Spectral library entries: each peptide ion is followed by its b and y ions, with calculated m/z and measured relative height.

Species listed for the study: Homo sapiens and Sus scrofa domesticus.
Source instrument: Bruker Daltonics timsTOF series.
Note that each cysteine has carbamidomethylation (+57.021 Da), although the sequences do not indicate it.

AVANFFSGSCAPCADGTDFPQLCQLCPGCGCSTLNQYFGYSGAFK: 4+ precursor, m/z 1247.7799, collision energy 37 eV
  294.181|1000 y2+
  365.218|840 y3+
  503.261|747 b5+
  509.272|747 y5+
  650.330|880 b6+
  729.357|734 y7+
  876.425|693 y8+
  881.415|307 b9+
  980.422|934 y17++
  1039.488|600 y9+
  1057.459|934 y19++
  1112.483|120 b11+
  1137.474|133 y20++
  1281.590|614 y11+
  1507.159|120 y26++

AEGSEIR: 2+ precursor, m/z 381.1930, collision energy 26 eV
  258.108|128 b3+
  288.203|446 y2+
  417.246|171 y3+
  504.278|330 y4+
  561.299|1000 y5+
  690.342|428 y6+

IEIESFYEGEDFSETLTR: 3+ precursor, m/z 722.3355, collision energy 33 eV
  276.167|487 y2+
  485.261|563 b4+
  490.298|277 y4+
  619.341|723 y5+
  706.373|513 y6+
  719.361|378 b6+
  723.823|1000 y12++
  797.357|689 y13++
  853.441|479 y7+
  882.424|521 b7+